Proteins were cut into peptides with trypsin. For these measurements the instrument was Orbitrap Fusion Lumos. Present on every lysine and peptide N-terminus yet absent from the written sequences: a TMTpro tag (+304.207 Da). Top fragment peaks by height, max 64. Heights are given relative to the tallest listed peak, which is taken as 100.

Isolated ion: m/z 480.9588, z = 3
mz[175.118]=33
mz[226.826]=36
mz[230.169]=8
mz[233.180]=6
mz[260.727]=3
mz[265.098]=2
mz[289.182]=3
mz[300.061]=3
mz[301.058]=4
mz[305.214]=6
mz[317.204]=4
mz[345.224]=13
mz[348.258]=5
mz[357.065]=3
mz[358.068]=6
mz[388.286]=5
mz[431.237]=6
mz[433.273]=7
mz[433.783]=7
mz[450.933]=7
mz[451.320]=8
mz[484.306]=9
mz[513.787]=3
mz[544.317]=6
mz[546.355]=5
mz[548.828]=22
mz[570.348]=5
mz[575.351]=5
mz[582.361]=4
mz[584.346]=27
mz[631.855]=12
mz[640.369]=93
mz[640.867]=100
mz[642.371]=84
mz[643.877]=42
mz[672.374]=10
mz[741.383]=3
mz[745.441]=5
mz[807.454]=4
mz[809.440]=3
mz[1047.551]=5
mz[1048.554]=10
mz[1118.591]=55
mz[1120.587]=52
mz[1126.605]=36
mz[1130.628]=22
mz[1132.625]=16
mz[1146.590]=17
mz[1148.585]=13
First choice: EKTEAVR
Estimated confidence: very likely
Chemical formula: C50[13C]14H111N13[15N]4O19 | Error: -3.3 ppm | Share of listed intensity explained: 14% | Bonds covered: 5 of 6 | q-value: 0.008 | Precursor neutral mass: 1439.855 Da | Residues the ladder does not order: E1-K2
Marked peaks: 175.118: y1; 305.214: tag ion; 345.224: y3; 433.783: b2++; 484.306: b3++; 548.828: b4++; 584.346: b5++